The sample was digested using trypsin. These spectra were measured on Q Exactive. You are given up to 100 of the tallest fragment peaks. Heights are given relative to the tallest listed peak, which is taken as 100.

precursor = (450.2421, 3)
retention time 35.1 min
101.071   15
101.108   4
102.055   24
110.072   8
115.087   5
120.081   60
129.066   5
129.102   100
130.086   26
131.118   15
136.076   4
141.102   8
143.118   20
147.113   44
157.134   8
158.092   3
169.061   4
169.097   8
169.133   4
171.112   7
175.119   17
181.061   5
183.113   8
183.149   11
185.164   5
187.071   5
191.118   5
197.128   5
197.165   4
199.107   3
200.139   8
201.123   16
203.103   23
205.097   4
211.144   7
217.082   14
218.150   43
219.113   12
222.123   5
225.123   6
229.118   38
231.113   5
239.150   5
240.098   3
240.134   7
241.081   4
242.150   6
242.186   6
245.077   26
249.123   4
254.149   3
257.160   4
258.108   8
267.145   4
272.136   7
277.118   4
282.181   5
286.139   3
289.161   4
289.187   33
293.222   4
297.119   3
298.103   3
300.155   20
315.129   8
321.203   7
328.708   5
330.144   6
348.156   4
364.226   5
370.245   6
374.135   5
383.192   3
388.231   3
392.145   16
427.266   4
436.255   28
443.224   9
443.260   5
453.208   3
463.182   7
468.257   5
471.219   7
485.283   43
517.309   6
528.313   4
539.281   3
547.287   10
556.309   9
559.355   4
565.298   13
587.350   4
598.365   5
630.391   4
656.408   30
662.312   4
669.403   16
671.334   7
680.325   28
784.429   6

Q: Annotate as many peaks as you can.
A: imm(Q) (101.071) | imm(K) (101.108) | imm(E) (102.055) | imm(F) (120.081) | y1-H2O (129.102) | y1-NH3 (130.086) | y1 (147.113) | y2-H2O (200.139) | y2-NH3 (201.123) | y2 (218.150) | b2 (242.186) | GLD internal (286.139) | y3 (289.187) | QEG-H2O internal (297.119) | EGL internal (300.155) | QEG internal (315.129) | EFA-H2O internal (330.144) | EFA internal (348.156) | b3 (370.245) | DEF-H2O internal (374.135) | DEF internal (392.145) | y4 (436.255) | KQEG internal (443.224) | DEFA internal (463.182) | a5 (528.313) | b5-NH3 (539.281) | y5-H2O (547.287) | b5 (556.309) | y5 (565.298) | y6-H2O (662.312) | y6 (680.325)

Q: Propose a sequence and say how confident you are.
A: IKQEGLDEFAAK
ID confidence: 99%

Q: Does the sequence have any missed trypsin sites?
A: missed=1; after K2.